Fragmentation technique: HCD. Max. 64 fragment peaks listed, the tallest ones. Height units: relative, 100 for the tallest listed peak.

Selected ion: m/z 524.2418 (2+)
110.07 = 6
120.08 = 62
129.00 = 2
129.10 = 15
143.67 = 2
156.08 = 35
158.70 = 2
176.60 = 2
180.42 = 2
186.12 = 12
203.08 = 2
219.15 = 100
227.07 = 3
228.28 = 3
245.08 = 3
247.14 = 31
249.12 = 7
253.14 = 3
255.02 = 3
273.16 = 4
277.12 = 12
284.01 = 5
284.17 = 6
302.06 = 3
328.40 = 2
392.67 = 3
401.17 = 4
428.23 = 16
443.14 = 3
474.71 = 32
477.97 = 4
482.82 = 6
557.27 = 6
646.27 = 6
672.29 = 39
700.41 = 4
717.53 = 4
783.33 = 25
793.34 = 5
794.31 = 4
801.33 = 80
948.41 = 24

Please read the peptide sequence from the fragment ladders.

Taking the precursor at m/z 524.2418 with its charge of 2+, we get a neutral mass of 1046.469 Da.

y-ion series, C-terminus onward, starting at 19.018 (water plus a proton):
y1 156.08: +137.06 = H
y2 284.17: +128.09 = K
y4 428.23: +144.06 = possibly G + S (order not shown)
y5 557.27: +129.04 = E
y6 672.29: +115.02 = D
y7 801.33: +129.04 = E
y8 948.41: +147.08 = F
From the final y ion to the full peptide (MH+): 99.07 = V

What the steps support is VFEDE{144.06}KH; they leave the rest open.

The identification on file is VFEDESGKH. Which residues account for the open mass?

The gap of 144.06 is SG, calculated 144.053.
Calculated mass 1046.467 Da; observed 1046.469 Da.

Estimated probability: 99%
Annotation:
219.15	a2
801.33	y7
120.08	imm. F
672.29	y6
156.08	y1
474.71	y8^2
247.14	b2
783.33	y7-18
948.41	y8
428.23	y4
277.12	int. FE
186.12	int. GK
249.12	int. FE-28
557.27	y5
284.17	y2
110.07	imm. H
273.16	int. SGK
401.17	y7^2
245.08	int. ED
227.07	int. ED-18